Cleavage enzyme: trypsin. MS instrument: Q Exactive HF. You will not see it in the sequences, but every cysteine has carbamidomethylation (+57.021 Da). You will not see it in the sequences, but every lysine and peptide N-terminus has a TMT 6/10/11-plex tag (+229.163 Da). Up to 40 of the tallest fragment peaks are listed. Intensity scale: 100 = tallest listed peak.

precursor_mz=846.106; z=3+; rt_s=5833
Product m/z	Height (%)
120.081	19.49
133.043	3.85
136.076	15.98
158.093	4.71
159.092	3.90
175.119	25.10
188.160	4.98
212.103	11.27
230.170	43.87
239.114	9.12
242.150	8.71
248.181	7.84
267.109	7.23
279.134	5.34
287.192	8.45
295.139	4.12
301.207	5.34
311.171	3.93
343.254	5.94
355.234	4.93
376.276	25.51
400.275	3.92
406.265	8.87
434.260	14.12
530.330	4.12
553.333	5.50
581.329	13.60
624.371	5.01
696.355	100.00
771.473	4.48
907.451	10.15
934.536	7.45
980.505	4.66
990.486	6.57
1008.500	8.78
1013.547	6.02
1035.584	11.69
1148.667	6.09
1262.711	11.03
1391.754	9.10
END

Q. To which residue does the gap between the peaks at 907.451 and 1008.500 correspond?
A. Delta = 101.049; match: threonine (T) (residue mass 101.048).

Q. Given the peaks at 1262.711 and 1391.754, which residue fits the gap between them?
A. The separation is 129.043, consistent with glutamate (E) at residue mass 129.043.

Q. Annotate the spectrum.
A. 175.119 (y1); 530.330 (y4); 771.473 (y6); 934.536 (y7); 1035.584 (y8); 1148.667 (y9); 1262.711 (y10); 1391.754 (y11); 287.192 (b1); 434.260 (b2); 581.329 (b3); 696.355 (b4); 907.451 (b6); 1008.500 (b7); 158.093 (y1-NH3); 990.486 (b7-H2O); 406.265 (a2); 553.333 (a3); 980.505 (a7); 212.103 (internal PN); 239.114 (internal TH); 242.150 (internal LQ); 267.109 (internal HE); 355.234 (internal LQL); 120.081 (immonium F); 136.076 (immonium Y); 230.170 (intact tag)

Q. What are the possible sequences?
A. GFFDPNTHENLTYLQLLER, confident